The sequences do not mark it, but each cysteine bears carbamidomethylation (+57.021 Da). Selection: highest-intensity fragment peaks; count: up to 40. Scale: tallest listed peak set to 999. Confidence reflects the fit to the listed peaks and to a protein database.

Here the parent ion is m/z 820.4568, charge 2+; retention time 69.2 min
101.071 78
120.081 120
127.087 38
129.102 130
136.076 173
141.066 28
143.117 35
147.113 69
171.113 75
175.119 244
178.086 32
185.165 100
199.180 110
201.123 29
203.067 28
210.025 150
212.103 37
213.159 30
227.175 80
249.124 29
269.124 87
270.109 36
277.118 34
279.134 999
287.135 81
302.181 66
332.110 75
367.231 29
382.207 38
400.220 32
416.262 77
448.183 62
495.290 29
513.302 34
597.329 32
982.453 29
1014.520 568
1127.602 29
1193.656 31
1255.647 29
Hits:
1) ILGTQIPAVINTEDR | 0.90
Chemical formula: C71H122N20O24 | Cleavages seen: 4 of 14 | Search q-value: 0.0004 | Source protein: Carbamoyl phosphate synthase arginine-specific large chain (PHATRDRAFT_24195, B7GEG8) | Residues: 487-501 | Species: Phaeodactylum tricornutum | Order not shown by the fragments: G3-Q5, P7-D14
Fragment ions:
101.071 78 imm Q
120.081 120 none
127.087 38 none
129.102 130 none
136.076 173 none
141.066 28 none
143.117 35 none
147.113 69 none
171.113 75 none
175.119 244 y1
178.086 32 none
185.165 100 none
199.180 110 a2
201.123 29 none
203.067 28 none
210.025 150 none
212.103 37 none
213.159 30 none
227.175 80 b2
249.124 29 none
269.124 87 GTQ-H2O internal
270.109 36 none
277.118 34 none
279.134 999 none
287.135 81 GTQ internal
302.181 66 none
332.110 75 none
367.231 29 b4-H2O
382.207 38 none
400.220 32 LGTQ internal
416.262 77 none
448.183 62 none
495.290 29 b5-H2O
513.302 34 b5
597.329 32 none
982.453 29 none
1014.520 568 y9
1127.602 29 y10
1193.656 31 none
1255.647 29 none

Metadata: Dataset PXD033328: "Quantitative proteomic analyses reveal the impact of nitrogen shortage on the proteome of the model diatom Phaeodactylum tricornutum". Sample source (organism): Phaeodactylum tricornutum. The study provides a reference proteome of the model diatom Phaeodactylum tricornutum under nitrogen shortage. Cells were grown for 7 days in triplicate flasks in nitrogen-rich (10N10P) or nitrate-free (00N10P) artificial seawater medium, and proteomes were compared by label-free quantitative proteomics. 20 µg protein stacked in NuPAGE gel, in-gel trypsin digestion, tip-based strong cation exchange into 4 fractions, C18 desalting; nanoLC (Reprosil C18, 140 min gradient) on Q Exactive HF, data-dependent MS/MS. Sample details: strain: Pt1 CCMP2561; material: cells; time: 7 days. Enzyme: trypsin. Measured on Q Exactive HF (HCD).